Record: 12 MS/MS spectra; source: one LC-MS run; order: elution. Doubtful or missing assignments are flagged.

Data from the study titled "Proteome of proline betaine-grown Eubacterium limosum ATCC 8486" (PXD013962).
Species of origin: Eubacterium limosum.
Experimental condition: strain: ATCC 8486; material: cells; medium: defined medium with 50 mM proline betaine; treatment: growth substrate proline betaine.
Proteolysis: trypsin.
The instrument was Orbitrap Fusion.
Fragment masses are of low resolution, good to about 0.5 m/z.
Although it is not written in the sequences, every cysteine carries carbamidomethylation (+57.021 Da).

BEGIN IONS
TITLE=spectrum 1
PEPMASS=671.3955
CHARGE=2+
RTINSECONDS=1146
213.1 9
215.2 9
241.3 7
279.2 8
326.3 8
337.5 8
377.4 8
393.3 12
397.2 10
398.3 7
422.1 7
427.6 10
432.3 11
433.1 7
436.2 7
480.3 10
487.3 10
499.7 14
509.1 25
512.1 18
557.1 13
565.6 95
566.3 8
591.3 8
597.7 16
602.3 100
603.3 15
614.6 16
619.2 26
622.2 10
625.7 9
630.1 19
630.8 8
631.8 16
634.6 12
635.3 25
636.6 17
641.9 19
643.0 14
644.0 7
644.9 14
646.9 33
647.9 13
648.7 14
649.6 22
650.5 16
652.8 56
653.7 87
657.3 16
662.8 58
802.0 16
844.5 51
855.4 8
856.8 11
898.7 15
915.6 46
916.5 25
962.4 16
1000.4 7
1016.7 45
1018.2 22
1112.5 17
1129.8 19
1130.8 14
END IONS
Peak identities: y5 at 602.3, y10++ at 565.6, p-H2O++ at 662.8, y7 at 844.5, y8 at 915.6, y9 at 1016.7, y9++ at 509.1, y8 isotope at 916.5, y10 at 1129.8, y5 isotope at 603.3, y10 isotope at 1130.8, b4 at 427.6, b2 at 213.1, b3 at 326.3, y3 at 377.4
Putative IDs: {"LVITANKPQTTR": "confident, 99%"}
Precursor error: -0.9 ppm; Intensity explained: 41%; Cleavages seen: 6 of 11

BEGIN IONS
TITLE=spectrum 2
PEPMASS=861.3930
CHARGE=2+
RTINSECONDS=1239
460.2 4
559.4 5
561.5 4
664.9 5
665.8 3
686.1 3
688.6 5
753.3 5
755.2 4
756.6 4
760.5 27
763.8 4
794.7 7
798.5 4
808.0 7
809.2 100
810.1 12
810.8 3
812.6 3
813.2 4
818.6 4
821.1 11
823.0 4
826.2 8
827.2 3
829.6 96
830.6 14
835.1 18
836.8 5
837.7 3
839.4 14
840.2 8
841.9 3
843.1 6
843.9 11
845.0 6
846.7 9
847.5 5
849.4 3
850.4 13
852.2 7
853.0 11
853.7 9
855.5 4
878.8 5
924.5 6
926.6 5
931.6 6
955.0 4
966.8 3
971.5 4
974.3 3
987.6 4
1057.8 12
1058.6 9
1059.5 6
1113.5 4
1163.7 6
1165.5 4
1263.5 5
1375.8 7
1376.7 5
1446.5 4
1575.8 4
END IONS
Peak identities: y14++ at 826.2, b12 at 1375.8, b10 at 1163.7, b12 isotope at 1376.7, y5 at 559.4, b14 at 1575.8, b7 at 798.5
Putative IDs: {"AM(ox)ENAQHSYDVIAEK": "likely, 75%", "AMENAQH(ox)SYDVIAEK": "unlikely, 10%"}

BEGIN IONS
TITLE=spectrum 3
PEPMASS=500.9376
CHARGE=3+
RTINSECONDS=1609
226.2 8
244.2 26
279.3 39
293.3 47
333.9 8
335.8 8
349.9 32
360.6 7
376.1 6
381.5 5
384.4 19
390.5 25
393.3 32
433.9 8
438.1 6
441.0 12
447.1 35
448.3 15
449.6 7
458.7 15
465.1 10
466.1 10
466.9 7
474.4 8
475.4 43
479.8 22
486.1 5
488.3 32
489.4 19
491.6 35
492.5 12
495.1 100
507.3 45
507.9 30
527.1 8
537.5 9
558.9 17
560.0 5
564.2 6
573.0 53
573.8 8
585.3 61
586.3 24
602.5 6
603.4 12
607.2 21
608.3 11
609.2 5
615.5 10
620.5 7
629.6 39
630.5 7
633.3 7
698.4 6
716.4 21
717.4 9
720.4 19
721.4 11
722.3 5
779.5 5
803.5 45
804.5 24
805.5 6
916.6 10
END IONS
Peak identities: p-H2O+++ at 495.1, b4 at 585.3, b9++ at 573.0, b4++ at 293.3, y7 at 803.5, b8++ at 507.3, b10++ at 629.6, b6++ at 393.3, y4 at 488.3, b5++ or y6-H2O++ at 349.9, y2 at 244.2, y7 isotope at 804.5, y6 at 716.4, b6-H2O++ at 384.4, y8++ at 458.7, y5 at 603.4, b7-H2O++ at 441.0, y8 at 916.6, y6 isotope at 717.4, y2-H2O at 226.2, b10-H2O++ at 620.5, b5 at 698.4
Putative IDs: {"RQYHLSLDMLPK": "confident, 99%"}
Precursor error: -0.6 ppm; Intensity explained: 54%; Cleavages seen: 7 of 11

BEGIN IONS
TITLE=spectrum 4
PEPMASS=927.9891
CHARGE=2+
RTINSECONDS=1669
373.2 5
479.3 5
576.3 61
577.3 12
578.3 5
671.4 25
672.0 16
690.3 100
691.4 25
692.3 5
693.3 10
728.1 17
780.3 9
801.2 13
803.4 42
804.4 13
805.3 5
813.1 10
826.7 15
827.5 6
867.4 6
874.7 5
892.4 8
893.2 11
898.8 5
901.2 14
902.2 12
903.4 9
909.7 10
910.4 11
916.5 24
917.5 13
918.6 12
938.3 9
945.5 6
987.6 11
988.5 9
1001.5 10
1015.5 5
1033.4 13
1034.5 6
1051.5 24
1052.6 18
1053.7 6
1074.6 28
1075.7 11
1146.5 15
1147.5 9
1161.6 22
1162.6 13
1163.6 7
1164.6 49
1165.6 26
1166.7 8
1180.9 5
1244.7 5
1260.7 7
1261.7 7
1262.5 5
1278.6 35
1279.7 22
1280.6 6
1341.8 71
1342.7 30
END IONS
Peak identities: y13 at 1341.8, y13 isotope at 1342.7, y10 at 1074.6, y13++ at 671.4, y14++ at 728.1, b9 at 910.4, y10 isotope at 1075.7, y16++ at 813.1, b9-H2O at 892.4, y9 at 945.5, y12 at 1244.7, a4 at 373.2
Putative IDs: {"TEGIIPAVESAHAVAYAR": "probable, 85%", "EYAIKAFEVIDGSGLSR": "unlikely, 5%"}
Precursor error: +0.0 ppm; Intensity explained: 22%; Cleavages seen: 6 of 17

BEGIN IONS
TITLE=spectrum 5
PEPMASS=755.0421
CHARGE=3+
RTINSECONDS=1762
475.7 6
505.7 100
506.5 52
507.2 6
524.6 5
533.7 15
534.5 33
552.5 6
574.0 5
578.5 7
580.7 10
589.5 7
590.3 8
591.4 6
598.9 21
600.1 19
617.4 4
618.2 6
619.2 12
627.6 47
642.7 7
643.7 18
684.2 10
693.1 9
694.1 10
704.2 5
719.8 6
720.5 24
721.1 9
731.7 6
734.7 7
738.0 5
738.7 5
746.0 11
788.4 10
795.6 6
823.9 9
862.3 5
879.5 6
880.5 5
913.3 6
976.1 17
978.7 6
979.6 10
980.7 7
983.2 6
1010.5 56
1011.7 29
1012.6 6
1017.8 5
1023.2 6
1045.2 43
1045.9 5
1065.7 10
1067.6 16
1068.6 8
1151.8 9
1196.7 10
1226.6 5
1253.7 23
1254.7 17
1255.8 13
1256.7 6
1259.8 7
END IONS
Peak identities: y9++ at 505.7, y9 at 1010.5, b13++ at 627.6, b21++ at 1045.2, y10++ at 534.5, y9 isotope at 1011.7, b13 at 1253.7, b12++ at 598.9, y12++ at 643.7, b13 isotope at 1254.7, y10 at 1067.6, b11++ at 533.7, b12 at 1196.7, b16++ at 788.4, b20-H2O++ at 979.6, b11 or y21-H2O++ at 1065.7, y13++ at 693.1, b17++ at 823.9, y10 isotope at 1068.6, b9 at 879.5, b10 at 978.7, y5 at 617.4
Putative IDs: {"DANGAHITVVSMGPPQADDVLR": "probable, 90%"}
Precursor error: -0.8 ppm; Intensity explained: 57%; Cleavages seen: 8 of 21

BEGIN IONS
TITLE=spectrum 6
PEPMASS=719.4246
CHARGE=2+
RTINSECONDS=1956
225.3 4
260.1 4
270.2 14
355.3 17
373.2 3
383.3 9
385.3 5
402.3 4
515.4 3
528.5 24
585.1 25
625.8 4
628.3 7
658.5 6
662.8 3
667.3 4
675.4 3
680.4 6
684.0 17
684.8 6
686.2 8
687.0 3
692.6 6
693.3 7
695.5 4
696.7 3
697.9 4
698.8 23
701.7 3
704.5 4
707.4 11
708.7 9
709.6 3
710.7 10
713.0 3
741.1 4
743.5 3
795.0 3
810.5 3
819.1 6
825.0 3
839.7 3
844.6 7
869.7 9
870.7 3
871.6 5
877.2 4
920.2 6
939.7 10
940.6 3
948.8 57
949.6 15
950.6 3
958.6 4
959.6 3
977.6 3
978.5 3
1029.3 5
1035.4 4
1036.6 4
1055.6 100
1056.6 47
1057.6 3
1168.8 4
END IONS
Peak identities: y10 at 1055.6, y10 isotope at 1056.6, y11++ at 585.1, y10++ at 528.5, a4 at 355.3, b3 at 270.2, p-H2O++ at 710.7, b4 at 383.3, y5 at 628.3, y3-NH3 at 385.3, y8 at 871.6, y11 at 1168.8, y9 at 958.6, y3 at 402.3, b8 at 695.5, y6 at 743.5, y9 isotope at 959.6, b9 at 810.5, y4 at 515.4
Putative IDs: {"IGVLPSGADLIINR": "confident, 99%"}
Precursor error: -0.3 ppm; Intensity explained: 49%; Cleavages seen: 8 of 13

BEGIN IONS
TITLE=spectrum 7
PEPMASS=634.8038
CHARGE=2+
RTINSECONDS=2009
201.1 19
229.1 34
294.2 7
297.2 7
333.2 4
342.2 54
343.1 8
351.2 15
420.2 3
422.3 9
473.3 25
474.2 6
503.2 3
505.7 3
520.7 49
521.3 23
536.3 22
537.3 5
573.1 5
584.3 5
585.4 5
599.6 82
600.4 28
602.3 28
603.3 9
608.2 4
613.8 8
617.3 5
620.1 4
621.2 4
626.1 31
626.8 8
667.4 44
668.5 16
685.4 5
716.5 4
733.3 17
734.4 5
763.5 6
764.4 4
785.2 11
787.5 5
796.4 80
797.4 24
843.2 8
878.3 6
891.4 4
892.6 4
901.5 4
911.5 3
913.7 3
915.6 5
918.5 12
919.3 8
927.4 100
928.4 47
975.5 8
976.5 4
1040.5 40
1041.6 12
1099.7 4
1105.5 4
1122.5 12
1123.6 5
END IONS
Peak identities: y8 at 927.4, y7 at 796.4, b3 at 342.2, y9++ at 520.7, y8 isotope at 928.4, y6 at 667.4, y9 at 1040.5, b2 at 229.1, p-H2O++ at 626.1, b5 at 602.3, b4 at 473.3, y7 isotope at 797.4, y5 at 536.3, a2 at 201.1, b6 at 733.3, y6 isotope at 668.5, y3 at 351.2, b8 at 918.5, y9 isotope at 1041.6, b10 at 1122.5, b5 isotope at 603.3, y4 at 422.3, p-NH3++ at 626.8, b8 isotope at 919.3, b9 at 975.5, y2 at 294.2, b4 isotope at 474.2, y5 isotope at 537.3, b5-H2O at 584.3, b10 isotope at 1123.6, b6 isotope at 734.4, b8-NH3 at 901.5, y3-H2O at 333.2, b10-NH3 at 1105.5, b9 isotope at 976.5
Putative IDs: {"DLLMEMNAGFK": "confident, 99%"}
Precursor error: -0.8 ppm; Intensity explained: 75%; Cleavages seen: 9 of 10

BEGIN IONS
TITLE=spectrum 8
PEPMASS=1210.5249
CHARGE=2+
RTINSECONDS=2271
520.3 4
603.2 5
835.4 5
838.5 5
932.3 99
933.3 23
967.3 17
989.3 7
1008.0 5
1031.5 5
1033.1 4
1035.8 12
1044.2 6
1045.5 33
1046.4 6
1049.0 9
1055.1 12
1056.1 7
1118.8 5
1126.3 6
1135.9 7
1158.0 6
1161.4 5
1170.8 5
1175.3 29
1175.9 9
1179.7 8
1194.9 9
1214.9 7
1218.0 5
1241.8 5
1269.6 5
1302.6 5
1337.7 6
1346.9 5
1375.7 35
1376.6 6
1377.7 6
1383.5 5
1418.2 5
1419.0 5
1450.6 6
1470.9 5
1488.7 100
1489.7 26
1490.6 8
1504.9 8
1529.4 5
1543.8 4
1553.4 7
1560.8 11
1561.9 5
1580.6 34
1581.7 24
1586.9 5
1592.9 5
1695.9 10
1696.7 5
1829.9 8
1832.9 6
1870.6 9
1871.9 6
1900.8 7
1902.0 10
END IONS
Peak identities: b13 at 1488.7, y9 at 932.3, b12 at 1375.7, y10 at 1045.5, b13 isotope at 1489.7, y9 isotope at 933.3, b16 at 1829.9, b17 at 1900.8, b12 isotope at 1376.6, y13 at 1450.6, y17 at 1832.9, y10 isotope at 1046.4, y12 at 1337.7, y8 at 835.4, b13-H2O at 1470.9, y5 at 520.3
Putative IDs: {"ALDCQPGDILEYIPDEAPDSSD": "likely, 65%", "ALDCQPGDLLEYIPDEDPDSSA": "unlikely, 20%"}

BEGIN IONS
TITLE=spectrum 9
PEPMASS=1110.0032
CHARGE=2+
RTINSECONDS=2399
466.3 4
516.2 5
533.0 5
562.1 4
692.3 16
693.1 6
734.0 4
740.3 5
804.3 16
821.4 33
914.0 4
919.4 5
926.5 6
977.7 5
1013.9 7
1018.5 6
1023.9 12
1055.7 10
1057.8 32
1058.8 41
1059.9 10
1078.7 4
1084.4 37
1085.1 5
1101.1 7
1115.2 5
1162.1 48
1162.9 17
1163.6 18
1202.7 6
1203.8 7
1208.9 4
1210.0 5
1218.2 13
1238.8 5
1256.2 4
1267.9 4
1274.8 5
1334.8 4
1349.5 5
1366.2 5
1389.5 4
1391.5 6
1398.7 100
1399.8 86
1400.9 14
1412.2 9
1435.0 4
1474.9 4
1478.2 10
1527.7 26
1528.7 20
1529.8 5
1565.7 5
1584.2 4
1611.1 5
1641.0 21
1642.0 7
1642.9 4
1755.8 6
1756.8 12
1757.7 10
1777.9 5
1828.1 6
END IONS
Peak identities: y12 at 1398.7, y12 isotope at 1399.8, b7 at 821.4, y13 at 1527.7, y14 at 1641.0, y13 isotope at 1528.7, b6 at 692.3, b7-NH3 at 804.3, y9 at 1055.7, y14 isotope at 1642.0, p-H2O++ at 1101.1, b6 isotope at 693.1, y10 at 1202.7, y15 at 1755.8, y8 at 926.5, b5-NH3 at 562.1, y16++ at 914.0
Putative IDs: {"NDYADLEPVFEALSEEYSK": "probable, 90%"}
Precursor error: -1.6 ppm; Intensity explained: 46%; Cleavages seen: 8 of 18

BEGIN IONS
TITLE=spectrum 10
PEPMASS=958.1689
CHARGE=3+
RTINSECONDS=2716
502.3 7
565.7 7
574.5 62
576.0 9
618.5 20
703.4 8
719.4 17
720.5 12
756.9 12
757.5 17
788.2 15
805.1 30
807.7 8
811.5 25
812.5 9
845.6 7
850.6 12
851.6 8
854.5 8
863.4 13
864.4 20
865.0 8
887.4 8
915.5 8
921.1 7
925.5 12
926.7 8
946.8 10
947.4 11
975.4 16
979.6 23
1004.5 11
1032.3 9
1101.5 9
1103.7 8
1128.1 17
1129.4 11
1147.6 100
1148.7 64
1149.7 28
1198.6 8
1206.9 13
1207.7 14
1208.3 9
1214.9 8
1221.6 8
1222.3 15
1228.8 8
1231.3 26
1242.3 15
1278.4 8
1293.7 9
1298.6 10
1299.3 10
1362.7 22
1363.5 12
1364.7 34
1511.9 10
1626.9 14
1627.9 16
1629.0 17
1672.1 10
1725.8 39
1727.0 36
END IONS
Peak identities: y11 at 1147.6, y11 isotope at 1148.7, y11++ at 574.5, b16 at 1725.8, b8 at 811.5, y9 at 979.6, b13-H2O at 1362.7, y6 at 618.5, b21++ at 1128.1, y7 at 719.4, b15 isotope at 1627.9, y18++ at 975.4, b15 at 1626.9, b16++ at 863.4, y8 at 850.6, b18++ at 947.4, b14 at 1511.9, b8 isotope at 812.5, b16-H2O++ at 854.5, y12-H2O at 1228.8, y24-H2O++ at 1278.4, y8 isotope at 851.6
Putative IDs: {"LADISPTILDLLDMDVPAEMTGTSLIK": "probable, 90%"}
Precursor error: -0.4 ppm; Intensity explained: 49%; Cleavages seen: 9 of 26

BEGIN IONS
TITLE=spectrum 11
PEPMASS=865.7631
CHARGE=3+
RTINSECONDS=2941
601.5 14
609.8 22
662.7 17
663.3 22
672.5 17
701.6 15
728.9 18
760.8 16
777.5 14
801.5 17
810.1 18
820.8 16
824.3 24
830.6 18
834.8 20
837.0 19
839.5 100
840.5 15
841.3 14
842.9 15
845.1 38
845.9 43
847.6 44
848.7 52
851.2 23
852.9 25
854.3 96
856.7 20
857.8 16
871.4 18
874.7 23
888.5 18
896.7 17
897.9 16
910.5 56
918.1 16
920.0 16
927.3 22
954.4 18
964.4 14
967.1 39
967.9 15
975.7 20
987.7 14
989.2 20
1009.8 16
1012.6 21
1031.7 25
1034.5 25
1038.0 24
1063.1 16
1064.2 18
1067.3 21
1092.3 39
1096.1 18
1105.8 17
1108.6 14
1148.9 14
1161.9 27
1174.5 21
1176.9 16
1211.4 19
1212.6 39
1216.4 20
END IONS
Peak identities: b16++ at 839.5, b18++ at 910.5, y7 at 847.6, b10 at 1092.3, b19++ at 967.1, y9 at 1031.7, y5 at 663.3, b23++ at 1211.4
Putative IDs: {"GFIDAMNDDLNTADAIAAIFELVR": "probable, 90%"}
Precursor error: -0.5 ppm; Intensity explained: 22%; Cleavages seen: 7 of 23

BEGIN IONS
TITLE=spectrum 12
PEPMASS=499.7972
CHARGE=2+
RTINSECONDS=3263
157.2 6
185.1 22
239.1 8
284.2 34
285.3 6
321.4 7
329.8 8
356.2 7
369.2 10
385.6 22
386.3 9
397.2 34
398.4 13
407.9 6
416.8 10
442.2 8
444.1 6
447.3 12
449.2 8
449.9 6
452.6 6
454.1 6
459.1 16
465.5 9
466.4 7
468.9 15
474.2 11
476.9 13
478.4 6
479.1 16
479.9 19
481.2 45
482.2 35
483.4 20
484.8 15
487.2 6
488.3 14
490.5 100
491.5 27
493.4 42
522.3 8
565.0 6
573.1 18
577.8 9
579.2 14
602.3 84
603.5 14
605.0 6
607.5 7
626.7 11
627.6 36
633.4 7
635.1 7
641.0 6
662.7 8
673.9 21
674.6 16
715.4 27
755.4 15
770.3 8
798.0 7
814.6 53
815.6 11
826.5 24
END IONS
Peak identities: p-H2O++ at 490.5, y6 at 602.3, y8 at 814.6, b4 at 397.2, b3 at 284.2, y7 at 715.4, b2 at 185.1, y6 isotope at 603.5, b4 isotope at 398.4, y8 isotope at 815.6, a4 at 369.2, y5-H2O at 487.2, y8++ at 407.9, a2 at 157.2
Putative IDs: {"ALVIPGSVDK": "probable, 90%"}
Precursor error: -0.9 ppm; Intensity explained: 39%; Cleavages seen: 3 of 9